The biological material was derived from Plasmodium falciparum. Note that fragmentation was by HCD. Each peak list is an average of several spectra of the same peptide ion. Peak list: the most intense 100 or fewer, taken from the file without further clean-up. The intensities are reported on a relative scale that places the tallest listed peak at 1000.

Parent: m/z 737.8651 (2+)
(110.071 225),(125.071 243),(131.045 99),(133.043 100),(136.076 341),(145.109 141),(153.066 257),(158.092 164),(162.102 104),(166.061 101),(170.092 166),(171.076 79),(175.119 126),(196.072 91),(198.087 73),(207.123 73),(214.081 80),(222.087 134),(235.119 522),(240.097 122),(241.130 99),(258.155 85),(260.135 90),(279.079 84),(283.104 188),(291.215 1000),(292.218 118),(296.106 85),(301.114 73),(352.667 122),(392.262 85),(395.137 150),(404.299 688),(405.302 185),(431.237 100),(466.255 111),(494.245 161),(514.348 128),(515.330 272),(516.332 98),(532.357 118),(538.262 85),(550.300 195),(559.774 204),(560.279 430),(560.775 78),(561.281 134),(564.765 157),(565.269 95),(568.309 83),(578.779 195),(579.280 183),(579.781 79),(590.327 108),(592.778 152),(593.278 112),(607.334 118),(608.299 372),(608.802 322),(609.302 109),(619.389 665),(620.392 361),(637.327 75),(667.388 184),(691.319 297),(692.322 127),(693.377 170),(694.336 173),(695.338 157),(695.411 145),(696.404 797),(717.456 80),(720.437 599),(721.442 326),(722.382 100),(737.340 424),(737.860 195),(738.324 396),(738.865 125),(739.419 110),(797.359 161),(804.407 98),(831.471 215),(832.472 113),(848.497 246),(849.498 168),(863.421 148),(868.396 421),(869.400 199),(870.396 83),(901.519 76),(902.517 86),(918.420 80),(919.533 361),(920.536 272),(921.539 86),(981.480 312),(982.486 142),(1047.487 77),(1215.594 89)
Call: [iTRAQ4plex]-DPHLAC[Carbamidomethyl]VAYER (0.99)
Elemental formula: C61[13C]3H99N18[15N]O19S
Bonds covered: 8 of 10
Order not fixed by the main ion series: A8-E10
Peak labels: imm. H = 110.071 | imm. C(cam) = 133.043 | imm. Y = 136.076 | tag ion = 145.109 | y1-NH3+ = 158.092 | y1+ = 175.119 | b1+ = 260.135 | a3+ = 466.255 | b3+ = 494.245 | y4+ = 538.262 | y9++ = 559.774 | b4+ = 607.334 | y10++ = 608.299 | y10++ iso1 = 608.802 | y10++ iso2 = 609.302 | y5+ = 637.327 | prec++ = 737.860 | y6+ = 797.359 | y7+ = 868.396 | y7+ iso1 = 869.400 | y7+ iso2 = 870.396 | y8+ = 981.480 | y8+ iso1 = 982.486 | y10+ = 1215.594